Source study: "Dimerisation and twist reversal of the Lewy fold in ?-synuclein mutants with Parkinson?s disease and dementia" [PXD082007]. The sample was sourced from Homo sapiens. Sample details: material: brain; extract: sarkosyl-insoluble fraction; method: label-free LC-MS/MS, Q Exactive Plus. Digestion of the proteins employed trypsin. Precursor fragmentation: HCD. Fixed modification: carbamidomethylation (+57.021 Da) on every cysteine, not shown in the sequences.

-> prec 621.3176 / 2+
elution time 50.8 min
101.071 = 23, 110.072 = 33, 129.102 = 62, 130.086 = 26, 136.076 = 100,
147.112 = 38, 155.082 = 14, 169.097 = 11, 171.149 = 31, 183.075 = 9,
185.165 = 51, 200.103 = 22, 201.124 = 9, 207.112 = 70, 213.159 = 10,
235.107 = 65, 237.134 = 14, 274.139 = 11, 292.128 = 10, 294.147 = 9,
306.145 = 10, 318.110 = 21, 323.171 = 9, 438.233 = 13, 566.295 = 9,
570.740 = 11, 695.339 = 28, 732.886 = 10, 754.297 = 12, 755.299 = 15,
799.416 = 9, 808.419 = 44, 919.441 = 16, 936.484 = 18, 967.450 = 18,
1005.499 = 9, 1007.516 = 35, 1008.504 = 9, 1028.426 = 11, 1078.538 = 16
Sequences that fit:
1) YAAQLEQYQK (confidence 0.90)
Formula: C56H84N14O18
Explained intensity: 66%
Bonds covered: 9 of 9
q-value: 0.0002
Neutral mass: 1240.621 Da
Peptide ends: one end was not made by the enzyme
Order not shown by the fragments: none
Fragment ions:
136.076 imm Y
207.112 a2
235.107 b2
129.102 y1-H2O
808.419 y6
147.112 y1
1007.516 y8
695.339 y5
130.086 y1-NH3
101.071 imm Q
200.103 int AQ
967.450 b8
936.484 y7
1078.538 y9
919.441 y7-NH3
438.233 y3
292.128 int QY
306.145 b3
566.295 y4